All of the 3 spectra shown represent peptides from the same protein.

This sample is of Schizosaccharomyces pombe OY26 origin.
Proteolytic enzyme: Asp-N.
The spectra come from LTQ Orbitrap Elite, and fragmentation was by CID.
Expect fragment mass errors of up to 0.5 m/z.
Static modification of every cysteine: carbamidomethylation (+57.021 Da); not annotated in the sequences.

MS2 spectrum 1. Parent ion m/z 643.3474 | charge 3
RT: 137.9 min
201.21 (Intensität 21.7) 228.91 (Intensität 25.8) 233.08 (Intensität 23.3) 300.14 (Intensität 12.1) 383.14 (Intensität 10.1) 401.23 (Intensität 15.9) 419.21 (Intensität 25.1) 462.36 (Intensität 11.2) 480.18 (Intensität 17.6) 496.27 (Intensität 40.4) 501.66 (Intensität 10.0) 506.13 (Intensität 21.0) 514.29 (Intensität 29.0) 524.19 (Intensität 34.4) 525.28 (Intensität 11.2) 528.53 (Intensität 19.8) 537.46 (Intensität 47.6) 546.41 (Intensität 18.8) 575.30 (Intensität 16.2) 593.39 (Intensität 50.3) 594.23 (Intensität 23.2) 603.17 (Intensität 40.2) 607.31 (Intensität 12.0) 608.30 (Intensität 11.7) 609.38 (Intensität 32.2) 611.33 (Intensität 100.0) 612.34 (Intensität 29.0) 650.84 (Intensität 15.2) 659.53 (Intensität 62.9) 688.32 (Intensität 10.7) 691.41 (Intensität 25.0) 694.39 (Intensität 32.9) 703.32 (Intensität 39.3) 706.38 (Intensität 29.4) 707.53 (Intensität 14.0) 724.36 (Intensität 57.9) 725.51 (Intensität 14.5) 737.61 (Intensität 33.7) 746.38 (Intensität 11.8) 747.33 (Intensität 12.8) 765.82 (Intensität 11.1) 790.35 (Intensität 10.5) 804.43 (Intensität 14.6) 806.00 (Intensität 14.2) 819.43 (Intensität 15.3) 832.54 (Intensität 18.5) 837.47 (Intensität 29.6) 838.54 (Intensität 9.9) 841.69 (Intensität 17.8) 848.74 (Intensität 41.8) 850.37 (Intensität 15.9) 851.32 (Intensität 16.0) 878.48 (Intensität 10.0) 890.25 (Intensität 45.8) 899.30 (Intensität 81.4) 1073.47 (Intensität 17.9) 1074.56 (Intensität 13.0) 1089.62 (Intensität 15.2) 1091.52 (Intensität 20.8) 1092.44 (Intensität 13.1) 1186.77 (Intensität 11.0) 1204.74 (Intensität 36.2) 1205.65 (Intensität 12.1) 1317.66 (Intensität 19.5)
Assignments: 201.21: a2 or b4++; 233.08: y2; 300.14: b3; 383.14: b4-H2O; 401.23: b4; 419.21: y4-H2O; 496.27: b5-H2O; 514.29: b5; 524.19: y5; 525.28: y5 13C; 537.46: b10-H2O++; 546.41: b10++; 603.17: b11++; 609.38: b6-H2O; 611.33: y6; 612.34: y6 13C; 659.53: b12++; 703.32: b13++; 706.38: y7-H2O; 707.53: y7-H2O 13C; 724.36: y7; 725.51: y7 13C; 737.61: b14-H2O++; 746.38: b14++; 790.35: b7; 819.43: y8-H2O; 837.47: y8; 838.54: y8 13C; 848.74: b16++; 890.25: b17-H2O++; 899.30: b17++; 1091.52: b10; 1092.44: b10 13C; 1204.74: b11; 1205.65: b11 13C; 1317.66: b12
Interpretation: DLATILYETALLSSGFTL
Match confidence: confident

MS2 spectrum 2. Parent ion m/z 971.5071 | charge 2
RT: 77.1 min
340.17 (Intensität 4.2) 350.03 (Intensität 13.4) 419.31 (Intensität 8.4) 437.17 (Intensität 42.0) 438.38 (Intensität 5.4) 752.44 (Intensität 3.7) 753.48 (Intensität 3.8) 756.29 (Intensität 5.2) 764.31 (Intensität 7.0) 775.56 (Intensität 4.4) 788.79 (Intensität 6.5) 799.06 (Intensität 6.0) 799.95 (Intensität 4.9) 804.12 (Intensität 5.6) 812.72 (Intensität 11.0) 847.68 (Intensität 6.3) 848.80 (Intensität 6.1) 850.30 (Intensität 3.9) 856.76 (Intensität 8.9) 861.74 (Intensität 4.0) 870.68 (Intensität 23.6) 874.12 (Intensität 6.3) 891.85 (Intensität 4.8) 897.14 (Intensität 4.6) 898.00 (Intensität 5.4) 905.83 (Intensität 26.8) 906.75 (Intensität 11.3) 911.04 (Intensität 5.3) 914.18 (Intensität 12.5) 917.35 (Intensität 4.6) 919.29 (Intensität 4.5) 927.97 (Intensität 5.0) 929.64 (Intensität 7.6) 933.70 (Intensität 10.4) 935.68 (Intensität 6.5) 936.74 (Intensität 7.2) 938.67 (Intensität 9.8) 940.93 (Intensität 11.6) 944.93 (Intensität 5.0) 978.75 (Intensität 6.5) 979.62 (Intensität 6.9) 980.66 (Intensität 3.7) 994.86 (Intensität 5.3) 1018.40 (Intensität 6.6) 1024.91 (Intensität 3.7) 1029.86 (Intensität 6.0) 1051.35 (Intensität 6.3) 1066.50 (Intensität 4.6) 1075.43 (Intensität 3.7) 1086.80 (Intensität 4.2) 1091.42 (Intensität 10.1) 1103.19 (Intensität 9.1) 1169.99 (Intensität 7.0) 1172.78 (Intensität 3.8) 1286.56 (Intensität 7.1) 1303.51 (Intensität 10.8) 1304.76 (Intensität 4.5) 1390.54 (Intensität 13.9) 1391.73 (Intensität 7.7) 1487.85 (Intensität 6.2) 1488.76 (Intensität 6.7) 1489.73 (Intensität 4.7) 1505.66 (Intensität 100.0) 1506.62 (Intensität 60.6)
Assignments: 340.17: y3; 419.31: y4-H2O; 437.17: y4; 752.44: y7; 764.31: y13++; 870.68: b15++; 905.83: b16++; 914.18: y16++; 1303.51: b11; 1390.54: b12; 1391.73: b12 13C; 1488.76: b13-NH3; 1489.73: b13-NH3 13C; 1505.66: b13; 1506.62: b13 13C
Interpretation: DALDKIRYQSLSDPHAL
Match confidence: confident

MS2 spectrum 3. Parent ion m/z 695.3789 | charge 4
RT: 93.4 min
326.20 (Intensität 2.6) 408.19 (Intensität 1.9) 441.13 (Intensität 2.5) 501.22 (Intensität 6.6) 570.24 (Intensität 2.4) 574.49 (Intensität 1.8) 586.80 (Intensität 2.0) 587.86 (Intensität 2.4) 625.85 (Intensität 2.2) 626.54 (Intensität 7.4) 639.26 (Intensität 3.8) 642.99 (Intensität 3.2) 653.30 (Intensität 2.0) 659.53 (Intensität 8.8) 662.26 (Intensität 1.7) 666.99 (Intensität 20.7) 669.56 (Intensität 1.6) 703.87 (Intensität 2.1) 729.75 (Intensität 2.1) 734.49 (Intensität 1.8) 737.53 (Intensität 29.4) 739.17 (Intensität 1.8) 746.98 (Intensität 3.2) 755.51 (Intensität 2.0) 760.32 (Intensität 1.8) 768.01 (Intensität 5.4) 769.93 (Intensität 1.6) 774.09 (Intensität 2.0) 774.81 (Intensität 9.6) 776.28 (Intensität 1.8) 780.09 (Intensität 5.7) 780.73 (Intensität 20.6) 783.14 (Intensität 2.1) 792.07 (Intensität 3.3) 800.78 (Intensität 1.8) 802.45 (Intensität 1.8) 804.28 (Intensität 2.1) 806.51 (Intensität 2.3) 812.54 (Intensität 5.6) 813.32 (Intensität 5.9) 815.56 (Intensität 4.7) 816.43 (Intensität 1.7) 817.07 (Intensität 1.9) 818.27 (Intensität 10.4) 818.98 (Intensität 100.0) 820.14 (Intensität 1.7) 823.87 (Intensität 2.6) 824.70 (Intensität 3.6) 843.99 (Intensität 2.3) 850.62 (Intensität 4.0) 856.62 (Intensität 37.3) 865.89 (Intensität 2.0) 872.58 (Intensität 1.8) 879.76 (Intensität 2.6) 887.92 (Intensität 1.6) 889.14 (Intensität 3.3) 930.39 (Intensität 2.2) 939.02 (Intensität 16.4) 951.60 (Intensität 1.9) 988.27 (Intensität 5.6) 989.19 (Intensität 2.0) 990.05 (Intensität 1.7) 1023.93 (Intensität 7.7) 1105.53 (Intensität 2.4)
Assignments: 326.20: b3; 441.13: b4; 570.24: b5; 659.53: y17+++; 737.53: y19+++; 804.28: b7; 815.56: y7; 816.43: y7 13C; 856.62: y22+++; 939.02: y16++; 988.27: y17++
Interpretation: DPIDEYAVTQLKEFEGKKLVNITK
Match confidence: confident

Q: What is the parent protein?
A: Heat shock protein 90 homolog (swo1, P41887).

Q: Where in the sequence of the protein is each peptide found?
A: DALDKIRYQSLSDPHAL (41-57), DPIDEYAVTQLKEFEGKKLVNITK (498-521), DLATILYETALLSSGFTL (637-654).

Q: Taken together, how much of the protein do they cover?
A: Coverage 8% (59/704 residues).